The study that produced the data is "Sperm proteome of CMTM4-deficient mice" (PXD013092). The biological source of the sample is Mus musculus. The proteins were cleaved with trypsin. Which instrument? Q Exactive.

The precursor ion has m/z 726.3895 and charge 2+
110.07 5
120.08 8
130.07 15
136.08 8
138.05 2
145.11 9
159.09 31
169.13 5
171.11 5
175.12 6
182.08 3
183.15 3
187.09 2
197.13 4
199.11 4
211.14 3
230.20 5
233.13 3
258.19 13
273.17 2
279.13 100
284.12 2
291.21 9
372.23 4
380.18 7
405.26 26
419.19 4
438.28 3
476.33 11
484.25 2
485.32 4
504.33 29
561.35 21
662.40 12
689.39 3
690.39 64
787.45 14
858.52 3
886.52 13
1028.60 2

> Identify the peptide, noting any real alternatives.
(+144.10)-LFVGEPVWTPY
Match confidence: 0.99

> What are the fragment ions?
279.13 [y2] | 690.39 [b5] | 159.09 [imm(W)] | 504.33 [b3] | 405.26 [b2] | 561.35 [b4] | 787.45 [b6] | 886.52 [b7] | 258.19 [b1] | 662.40 [a5] | 476.33 [a3] | 145.11 [whole tag] | 136.08 [imm(Y)] | 120.08 [imm(F)] | 380.18 [y3] | 169.13 [internal PV-CO] | 171.11 [internal TP-CO] | 230.20 [a1] | 197.13 [internal PV] | 199.11 [internal TP] | 182.08 [y1] | 858.52 [a7] | 484.25 [internal PVWT] | 284.12 [internal GEP]

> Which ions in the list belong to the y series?
y1, y2 and y3.

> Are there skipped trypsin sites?
None.

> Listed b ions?
b1, b2, b3, b4, b5, b6 and b7.

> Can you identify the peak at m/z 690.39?
Ion: b5. m/z: 690.39. Corresponds to the first 5 residues (LFVGE), charge 1+.